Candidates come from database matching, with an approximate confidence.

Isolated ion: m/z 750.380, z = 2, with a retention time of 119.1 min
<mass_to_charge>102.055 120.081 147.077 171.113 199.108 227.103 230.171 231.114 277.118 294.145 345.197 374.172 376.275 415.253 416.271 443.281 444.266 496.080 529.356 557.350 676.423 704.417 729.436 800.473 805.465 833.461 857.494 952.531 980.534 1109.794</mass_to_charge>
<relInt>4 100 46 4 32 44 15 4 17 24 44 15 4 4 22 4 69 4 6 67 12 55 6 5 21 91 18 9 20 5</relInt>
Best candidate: (+229.16)-DVIFEFPEFQ
Confidence in the match: near certain, 99%
Could also be: none in contention
Modifications: a TMT 6/10/11-plex tag on the N-terminus
Elemental formula: C70[13C]4H103N12[15N]O20
Bond coverage: 8 of 9
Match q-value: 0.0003
Specificity: one end was not made by the enzyme
Peak annotations:
147.077 → y1
294.145 → y2
345.197 → b1
444.266 → b2
557.350 → b3
704.417 → b4
833.461 → b5
980.534 → b6
277.118 → y2-17
416.271 → a2
529.356 → a3
676.423 → a4
805.465 → a5
952.531 → a6
199.108 → internal PE-28
227.103 → internal PE
374.172 → internal EFP
102.055 → immonium E
120.081 → immonium F
230.171 → intact tag

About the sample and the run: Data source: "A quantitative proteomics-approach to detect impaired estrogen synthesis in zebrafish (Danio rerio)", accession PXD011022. The specimen is from Danio rerio. Sample details: material: liver; time: 21 days exposure. The proteins had been digested by trypsin. These spectra were measured on Q Exactive.